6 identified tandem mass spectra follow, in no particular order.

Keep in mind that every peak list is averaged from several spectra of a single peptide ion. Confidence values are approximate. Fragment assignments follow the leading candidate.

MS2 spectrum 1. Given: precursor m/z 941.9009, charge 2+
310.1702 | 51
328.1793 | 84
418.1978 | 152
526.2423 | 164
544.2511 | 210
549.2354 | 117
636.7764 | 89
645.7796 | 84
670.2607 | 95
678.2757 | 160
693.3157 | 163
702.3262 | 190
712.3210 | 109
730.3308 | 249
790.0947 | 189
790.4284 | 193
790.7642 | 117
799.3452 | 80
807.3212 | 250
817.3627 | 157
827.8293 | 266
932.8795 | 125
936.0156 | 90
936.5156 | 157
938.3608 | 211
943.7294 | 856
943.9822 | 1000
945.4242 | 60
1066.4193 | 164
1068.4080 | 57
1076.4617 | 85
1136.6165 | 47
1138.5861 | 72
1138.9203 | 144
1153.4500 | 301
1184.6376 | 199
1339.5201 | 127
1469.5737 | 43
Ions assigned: b3-H2O+ = 310.1702 | b3+ = 328.1793 | y3+ = 418.1978 | b5-H2O+ = 526.2423 | b5+ = 544.2511 | y4+ = 549.2354 | y10++ = 670.2607 | y5+ = 678.2757 | a6+ = 702.3262 | b6-H2O+ = 712.3210 | b6+ = 730.3308 | b7-H2O+ = 799.3452 | y6+ = 807.3212 | b7+ = 817.3627 | y13++ = 827.8293 | precursor-H2O++ = 932.8795 | y7+ = 938.3608 | b8+ = 945.4242 | y8+ = 1066.4193 | b9+ = 1076.4617 | y9+ = 1153.4500 | y10+ = 1339.5201
Best match: EVVSEWSQMEEMNER - high, 99%
Bonds covered: 10 of 14

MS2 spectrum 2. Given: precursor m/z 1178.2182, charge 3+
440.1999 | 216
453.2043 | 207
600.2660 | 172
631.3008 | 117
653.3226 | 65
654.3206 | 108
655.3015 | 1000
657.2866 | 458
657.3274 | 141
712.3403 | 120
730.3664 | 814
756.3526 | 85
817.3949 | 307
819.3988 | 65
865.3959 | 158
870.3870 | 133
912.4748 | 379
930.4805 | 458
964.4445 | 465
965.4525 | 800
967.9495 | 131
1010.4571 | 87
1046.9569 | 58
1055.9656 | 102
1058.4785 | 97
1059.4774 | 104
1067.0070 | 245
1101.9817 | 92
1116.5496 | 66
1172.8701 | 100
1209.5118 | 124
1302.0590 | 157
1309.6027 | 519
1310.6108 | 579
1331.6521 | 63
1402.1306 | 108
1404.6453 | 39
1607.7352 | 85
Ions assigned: y3+ = 453.2043 | y4+ = 600.2660 | b6+ = 631.3008 | y12++ = 655.3015 | y5+ = 657.2866 | b7-H2O+ = 712.3403 | b7+ = 730.3664 | y6+ = 756.3526 | b8+ = 817.3949 | y15++ = 865.3959 | y8+ = 870.3870 | b9-H2O+ = 912.4748 | b9+ = 930.4805 | y17++ = 964.4445 | y19++ = 1058.4785 | y20++ = 1101.9817 | b11+ = 1116.5496 | y24++ = 1302.0590 | y12+ = 1309.6027 | y12+ 13C = 1310.6108 | y26++ = 1402.1306 | y13-H2O+ = 1404.6453
Best match: GLYPEAVSIGEDVSGMPTFC[+57.0215]IPVQDGGVGFDYR - fairly high, 90%
Bonds covered: 15 of 32

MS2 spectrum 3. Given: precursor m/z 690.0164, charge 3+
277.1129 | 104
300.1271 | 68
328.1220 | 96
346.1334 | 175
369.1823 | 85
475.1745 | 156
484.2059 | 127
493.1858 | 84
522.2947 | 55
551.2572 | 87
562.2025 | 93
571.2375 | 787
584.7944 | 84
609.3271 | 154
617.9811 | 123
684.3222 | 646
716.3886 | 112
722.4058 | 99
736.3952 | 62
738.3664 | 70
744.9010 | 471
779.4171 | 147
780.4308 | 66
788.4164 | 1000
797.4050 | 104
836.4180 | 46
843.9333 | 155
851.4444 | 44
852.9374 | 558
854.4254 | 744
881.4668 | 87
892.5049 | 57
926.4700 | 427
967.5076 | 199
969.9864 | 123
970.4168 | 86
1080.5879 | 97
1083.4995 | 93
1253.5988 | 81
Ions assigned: internal FE = 277.1129 | b3-H2O+ = 346.1334 | y4+ = 369.1823 | b4-H2O+ = 475.1745 | y5+ = 484.2059 | b4+ = 493.1858 | b10++ = 551.2572 | b5-H2O+ = 562.2025 | y6+ = 571.2375 | y12++ = 609.3271 | y18+++ = 617.9811 | y7+ = 684.3222 | y14++ = 716.3886 | y15++ = 744.9010 | y16++ = 788.4164 | y8+ = 797.4050 | y9-H2O+ = 836.4180 | y17-H2O++ = 843.9333 | y17++ = 852.9374 | y9+ = 854.4254 | y18++ = 926.4700 | y10+ = 967.5076 | y19++ = 969.9864 | b9-H2O+ = 970.4168 | y11+ = 1080.5879 | b10-H2O+ = 1083.4995 | b12-H2O+ = 1253.5988
Best match: ESFESGTLHLIGLLSDGGVH - high, 99%
Bonds covered: 15 of 19 | Protein match: 2,3-bisphosphoglycerate-independent phosphoglycerate mutase (P30792)

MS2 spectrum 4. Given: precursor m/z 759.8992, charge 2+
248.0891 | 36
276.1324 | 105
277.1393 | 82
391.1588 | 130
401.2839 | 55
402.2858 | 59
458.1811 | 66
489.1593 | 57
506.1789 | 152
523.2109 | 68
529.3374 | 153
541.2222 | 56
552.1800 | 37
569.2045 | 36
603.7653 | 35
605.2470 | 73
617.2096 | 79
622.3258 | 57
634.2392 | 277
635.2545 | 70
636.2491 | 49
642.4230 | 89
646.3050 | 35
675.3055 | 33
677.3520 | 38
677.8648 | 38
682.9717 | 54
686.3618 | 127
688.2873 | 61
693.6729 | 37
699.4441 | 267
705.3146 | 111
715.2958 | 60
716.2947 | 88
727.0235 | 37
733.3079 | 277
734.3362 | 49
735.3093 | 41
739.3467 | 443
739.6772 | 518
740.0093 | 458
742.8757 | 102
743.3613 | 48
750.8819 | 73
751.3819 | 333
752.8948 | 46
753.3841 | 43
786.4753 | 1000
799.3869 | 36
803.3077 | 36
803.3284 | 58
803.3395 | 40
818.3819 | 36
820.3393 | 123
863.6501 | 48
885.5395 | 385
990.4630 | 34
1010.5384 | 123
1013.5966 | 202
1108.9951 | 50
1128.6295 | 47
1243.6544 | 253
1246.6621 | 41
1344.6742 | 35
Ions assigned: b2+ = 276.1324 | b3+ = 391.1588 | y3+ = 401.2839 | internal DDQV = 458.1811 | b4-NH3+ = 489.1593 | b4+ = 506.1789 | y4+ = 529.3374 | b5-NH3+ = 617.2096 | y11++ = 622.3258 | b5+ = 634.2392 | y5+ = 642.4230 | y12-H2O++ = 677.3520 | y12-H2O++ 13C = 677.8648 | y12++ = 686.3618 | y6+ = 699.4441 | a6+ = 705.3146 | b6-H2O+ = 715.2958 | b6-NH3+ = 716.2947 | b6+ = 733.3079 | precursor-H2O++ = 750.8819 | precursor-NH3++ = 751.3819 | y7+ = 786.4753 | b7-NH3+ = 803.3284 | b7+ = 820.3393 | y8+ = 885.5395 | y9+ = 1013.5966 | y10+ = 1128.6295 | y11+ = 1243.6544 | b12+ = 1344.6742
Best match: FQDDQVSGLQLLR - high, 99%
Bonds covered: 11 of 12

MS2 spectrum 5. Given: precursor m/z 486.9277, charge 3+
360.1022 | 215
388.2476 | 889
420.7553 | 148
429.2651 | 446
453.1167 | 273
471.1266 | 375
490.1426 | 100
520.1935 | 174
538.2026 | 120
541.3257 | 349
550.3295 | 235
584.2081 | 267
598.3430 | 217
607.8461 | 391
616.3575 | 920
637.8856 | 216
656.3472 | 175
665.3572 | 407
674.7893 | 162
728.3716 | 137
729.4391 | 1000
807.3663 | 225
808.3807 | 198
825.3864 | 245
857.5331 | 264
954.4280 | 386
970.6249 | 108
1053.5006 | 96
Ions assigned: b3+ = 360.1022 | y4+ = 388.2476 | y8-NH3++ = 420.7553 | y8++ = 429.2651 | b4-H2O+ = 471.1266 | y10-H2O++ = 541.3257 | y10++ = 550.3295 | b5-H2O+ = 584.2081 | y6-H2O+ = 598.3430 | y11++ = 607.8461 | y6+ = 616.3575 | y12-H2O++ = 656.3472 | y12++ = 665.3572 | y7+ = 729.4391 | b7-H2O+ = 825.3864 | y8+ = 857.5331 | b8-H2O+ = 954.4280 | y9+ = 970.6249 | b9-H2O+ = 1053.5006
Best match: EDDELKLEVAGLK - high, 99%
Bonds covered: 8 of 12

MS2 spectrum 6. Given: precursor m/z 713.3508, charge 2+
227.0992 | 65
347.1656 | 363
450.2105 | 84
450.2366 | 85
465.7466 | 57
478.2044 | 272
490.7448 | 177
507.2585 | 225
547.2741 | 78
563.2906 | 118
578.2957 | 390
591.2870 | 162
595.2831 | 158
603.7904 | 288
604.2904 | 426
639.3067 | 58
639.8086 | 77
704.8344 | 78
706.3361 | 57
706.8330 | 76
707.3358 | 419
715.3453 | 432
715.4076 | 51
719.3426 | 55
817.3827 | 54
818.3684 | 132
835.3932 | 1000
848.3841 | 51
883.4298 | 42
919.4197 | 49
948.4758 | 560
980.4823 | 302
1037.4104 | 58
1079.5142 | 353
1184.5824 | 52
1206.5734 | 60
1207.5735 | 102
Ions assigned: b3+ = 347.1656 | a4+ = 450.2105 | y3+ = 450.2366 | b4+ = 478.2044 | y4+ = 507.2585 | a5+ = 563.2906 | y5+ = 578.2957 | b5+ = 591.2870 | y10-H2O++ = 595.2831 | y10++ = 604.2904 | y11++ = 639.8086 | y6+ = 707.3358 | b6+ = 719.3426 | y7-H2O+ = 817.3827 | y7-NH3+ = 818.3684 | y7+ = 835.3932 | b7+ = 848.3841 | b8+ = 919.4197 | y8+ = 948.4758 | y9+ = 1079.5142 | y10+ = 1207.5735
Best match: FAQMIQEAGFQR - high, 99%
Bonds covered: 9 of 11

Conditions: organism=Zea mays. Ion dissociation was performed by CID.